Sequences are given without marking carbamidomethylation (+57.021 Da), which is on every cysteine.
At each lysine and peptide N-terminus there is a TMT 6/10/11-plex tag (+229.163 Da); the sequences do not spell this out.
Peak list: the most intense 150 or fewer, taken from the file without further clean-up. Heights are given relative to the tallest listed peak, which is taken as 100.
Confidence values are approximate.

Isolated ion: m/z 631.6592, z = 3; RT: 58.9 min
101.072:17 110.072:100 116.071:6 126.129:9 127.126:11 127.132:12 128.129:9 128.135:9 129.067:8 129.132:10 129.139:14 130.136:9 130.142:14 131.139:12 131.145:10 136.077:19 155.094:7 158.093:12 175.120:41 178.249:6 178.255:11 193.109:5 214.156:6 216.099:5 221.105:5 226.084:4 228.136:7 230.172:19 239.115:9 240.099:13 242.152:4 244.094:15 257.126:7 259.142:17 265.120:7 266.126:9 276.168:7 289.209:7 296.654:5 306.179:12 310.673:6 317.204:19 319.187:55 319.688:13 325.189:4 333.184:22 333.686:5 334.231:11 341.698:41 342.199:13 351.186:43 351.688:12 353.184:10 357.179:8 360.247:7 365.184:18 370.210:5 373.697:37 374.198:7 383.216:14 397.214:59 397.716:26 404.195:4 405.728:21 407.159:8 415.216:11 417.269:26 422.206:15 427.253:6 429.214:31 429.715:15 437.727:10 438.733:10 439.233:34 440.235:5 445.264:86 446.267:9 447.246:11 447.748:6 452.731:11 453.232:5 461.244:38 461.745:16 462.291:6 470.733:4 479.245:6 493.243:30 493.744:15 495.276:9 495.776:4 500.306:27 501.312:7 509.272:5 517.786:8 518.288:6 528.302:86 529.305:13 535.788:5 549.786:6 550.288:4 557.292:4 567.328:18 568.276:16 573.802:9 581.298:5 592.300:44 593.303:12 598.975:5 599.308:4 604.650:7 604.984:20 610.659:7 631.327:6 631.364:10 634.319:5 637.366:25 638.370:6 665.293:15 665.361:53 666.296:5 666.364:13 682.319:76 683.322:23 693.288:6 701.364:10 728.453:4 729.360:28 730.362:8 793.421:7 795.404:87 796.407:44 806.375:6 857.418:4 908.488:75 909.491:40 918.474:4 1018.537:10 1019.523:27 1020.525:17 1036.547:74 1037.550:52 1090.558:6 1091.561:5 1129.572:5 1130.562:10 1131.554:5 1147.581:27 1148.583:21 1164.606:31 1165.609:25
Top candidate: SQM[+15.9949]HQQLINEYTR
Confidence: 0.99
Modified residues: oxidation on M3
Calculated mass: 1891.9413 Da
Error: +7.6 ppm
Explained peaks: 110.072 -> immonium H; 795.404 -> y6+; 445.264 -> b2+; 528.302 -> b3-CH4SO+; 682.319 -> y5+; 908.488 -> y7+; 1036.547 -> y8+; 665.361 -> b4-CH4SO+; 1037.550 -> y8+ iso1; 592.300 -> b3+; 796.407 -> y6+ iso1; 175.120 -> y1+; 909.491 -> y7+ iso1; 439.233 -> y3+; 429.214 -> b5++; 1164.606 -> y9+; 493.243 -> b6++; 729.360 -> b4+; 1019.523 -> y8-NH3+; 1147.581 -> y9-NH3+; 417.269 -> a2+; 1165.609 -> y9+ iso1; 683.322 -> y5+ iso1; 1148.583 -> y9-NH3+ iso1; 230.172 -> whole tag; 317.204 -> b1+; 136.077 -> immonium Y; 365.184 -> b4++; 259.142 -> y2-NH3+; 1020.525 -> y8-NH3+ iso1; 101.072 -> immonium Q; 568.276 -> y4+; 665.293 -> y5-NH3+; 493.744 -> b6++ iso1; 422.206 -> y3-NH3+; 429.715 -> b5++ iso1; 244.094 -> internal-NE; 130.142 -> reporter; 129.139 -> reporter; 529.305 -> b3-CH4SO+ iso1; 666.364 -> b4-CH4SO+ iso1; 593.303 -> b3+ iso1; 158.093 -> y1-NH3+; 131.139 -> reporter; 127.132 -> reporter; 127.126 -> reporter; 701.364 -> a4+; 1018.537 -> y8-H2O+; 131.145 -> reporter; 129.132 -> reporter; 130.136 -> reporter; 128.135 -> reporter; 446.267 -> b2+ iso1; 266.126 -> internal-HQ; 573.802 -> y9-H2O++; 126.129 -> reporter; 128.129 -> reporter; 357.179 -> internal-INE; 730.362 -> b4+ iso1; 407.159 -> internal-NEY; 276.168 -> y2+; 257.126 -> internal-QQ; 793.421 -> b5-CH4SO+; 265.120 -> internal-YT; 289.209 -> a1+; 228.136 -> internal-IN; 214.156 -> internal-QL-CO; 427.253 -> b2-H2O+; 549.786 -> b7++; 440.235 -> y3+ iso1; 666.296 -> y5-NH3+ iso1; 370.210 -> internal-QQL; 216.099 -> internal-NE-CO; 857.418 -> b5+; 242.152 -> internal-QL; 226.084 -> internal-NE-H2O; 550.288 -> b7++ iso1

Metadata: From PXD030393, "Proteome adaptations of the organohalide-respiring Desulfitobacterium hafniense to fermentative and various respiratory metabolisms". In terms of species, the sample is from Desulfitobacterium hafniense DCB-2. Proteins were digested with trypsin. Acquisition details: instrument Orbitrap Fusion Lumos, fragmentation HCD.